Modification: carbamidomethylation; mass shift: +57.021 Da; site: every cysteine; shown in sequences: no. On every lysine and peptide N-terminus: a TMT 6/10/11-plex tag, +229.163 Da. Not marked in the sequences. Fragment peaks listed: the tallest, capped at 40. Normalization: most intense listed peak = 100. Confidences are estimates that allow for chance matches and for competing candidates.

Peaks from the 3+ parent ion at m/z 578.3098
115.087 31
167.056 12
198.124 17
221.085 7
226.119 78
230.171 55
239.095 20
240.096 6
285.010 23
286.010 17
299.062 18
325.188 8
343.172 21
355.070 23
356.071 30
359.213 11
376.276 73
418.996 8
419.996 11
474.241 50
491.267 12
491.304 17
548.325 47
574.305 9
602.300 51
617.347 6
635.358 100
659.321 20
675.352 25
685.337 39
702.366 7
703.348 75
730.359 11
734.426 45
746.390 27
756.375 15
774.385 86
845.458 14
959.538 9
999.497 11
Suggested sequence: EN(deam)QTAPQVSGDK
Estimated confidence: 98%
Modified residues: deamidation on N2 | Elemental formula: C67[13C]8H123N17[15N]2O27 | Theoretical neutral mass: 1731.9045 Da | Error: +1.8 ppm | Protein match: Protein GPR108 (Gpr108, Q91WD0) | Location: 181-192 | Species: Mus musculus | Measured neutral mass: 1731.908 Da | Order not fixed by the main ion series: P6-Q7
Peak assignments: 376.276 y1, 491.304 y2, 548.325 y3, 635.358 y4, 734.426 y5, 959.538 y7, 359.213 b1, 474.241 b2, 602.300 b3, 703.348 b4, 774.385 b5, 999.497 b7, 617.347 y4-H2O, 845.458 y6-NH3, 685.337 b4-H2O, 756.375 b5-H2O, 574.305 a3, 675.352 a4, 746.390 a5, 198.124 int(PQ-CO), 226.119 int(PQ), 325.188 int(PQV), 230.171 cleaved tag

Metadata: Species: Mus musculus. Conditions of this sample: strain: C57BL/6J; material: pancreatic islets.